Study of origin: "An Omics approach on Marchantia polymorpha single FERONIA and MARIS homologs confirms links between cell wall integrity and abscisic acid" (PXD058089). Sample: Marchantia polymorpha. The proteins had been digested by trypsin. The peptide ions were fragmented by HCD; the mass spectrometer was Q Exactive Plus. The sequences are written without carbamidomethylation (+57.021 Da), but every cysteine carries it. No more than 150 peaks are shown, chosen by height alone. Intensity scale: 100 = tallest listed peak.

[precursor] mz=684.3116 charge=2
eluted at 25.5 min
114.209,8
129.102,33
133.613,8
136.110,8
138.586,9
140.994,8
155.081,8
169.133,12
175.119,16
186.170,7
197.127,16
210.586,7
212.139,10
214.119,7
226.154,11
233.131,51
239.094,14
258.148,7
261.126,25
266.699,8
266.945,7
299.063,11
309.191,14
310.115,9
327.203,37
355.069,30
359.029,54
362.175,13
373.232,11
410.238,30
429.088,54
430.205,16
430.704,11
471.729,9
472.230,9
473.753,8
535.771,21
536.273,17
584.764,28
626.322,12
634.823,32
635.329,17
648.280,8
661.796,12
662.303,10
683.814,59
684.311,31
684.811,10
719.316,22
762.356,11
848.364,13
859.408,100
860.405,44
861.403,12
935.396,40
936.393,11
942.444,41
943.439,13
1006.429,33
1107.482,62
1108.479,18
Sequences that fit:
* M[Oxidation]LTASEAQCANR 90%
PTMs: oxidation on M1 | Elemental formula: C52H90N18O21S2 | Matched intensity: 26% | Backbone bonds with an ion: 7 of 11 | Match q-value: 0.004 | Source protein: Lipoxygenase (AXG93_4776s1140, A0A176VTJ9) | Neutral mass: 1366.609 Da | Stretches of unproven order: M1-L2, Q8-N11
Peak identities: 175.119: y1; 197.127: b2-CH4SO; 233.131: a2; 261.126: b2; 362.175: b3; 648.280: y5; 719.316: y6; 848.364: y7; 935.396: y8; 936.393: y8+i; 1006.429: y9; 1107.482: y10; 1108.479: y10+i